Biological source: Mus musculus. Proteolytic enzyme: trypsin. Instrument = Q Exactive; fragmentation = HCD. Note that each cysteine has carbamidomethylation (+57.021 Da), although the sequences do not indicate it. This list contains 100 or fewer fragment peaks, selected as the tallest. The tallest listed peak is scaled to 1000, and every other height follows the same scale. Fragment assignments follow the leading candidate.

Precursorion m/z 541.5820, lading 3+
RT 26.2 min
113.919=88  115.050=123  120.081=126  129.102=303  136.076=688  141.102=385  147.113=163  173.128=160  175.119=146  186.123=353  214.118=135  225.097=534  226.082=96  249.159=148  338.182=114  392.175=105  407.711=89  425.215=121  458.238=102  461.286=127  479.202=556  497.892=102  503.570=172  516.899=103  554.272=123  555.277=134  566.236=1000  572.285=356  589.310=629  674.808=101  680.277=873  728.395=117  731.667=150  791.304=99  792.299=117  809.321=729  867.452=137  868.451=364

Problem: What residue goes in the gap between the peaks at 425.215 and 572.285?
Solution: Gap of 147.070 observed, consistent with residue mass 147.068 for phenylalanine (F).

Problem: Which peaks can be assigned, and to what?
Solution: [(175.119, "y1"), (392.175, "y3"), (479.202, "y4"), (566.236, "y5"), (680.277, "y6"), (809.321, "y7"), (225.097, "b2"), (338.182, "b3"), (425.215, "b4"), (572.285, "b5"), (407.711, "b6 2+"), (791.304, "y7-H2O"), (792.299, "y7-NH3"), (554.272, "b5-H2O"), (120.081, "immonium F")]

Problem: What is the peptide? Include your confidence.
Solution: HSISFK[GG]ENSSCGR
Conf.: almost certain

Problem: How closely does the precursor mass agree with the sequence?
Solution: Expected m/z 541.5828; deviation -1.6 ppm.

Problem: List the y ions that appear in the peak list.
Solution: y1, y3, y4, y5, y6 and y7.

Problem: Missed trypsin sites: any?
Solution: Missed sites: 0.

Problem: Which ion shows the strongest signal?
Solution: It is y5 at m/z 566.236: the last 5 residues (SSCGR), charge 1+.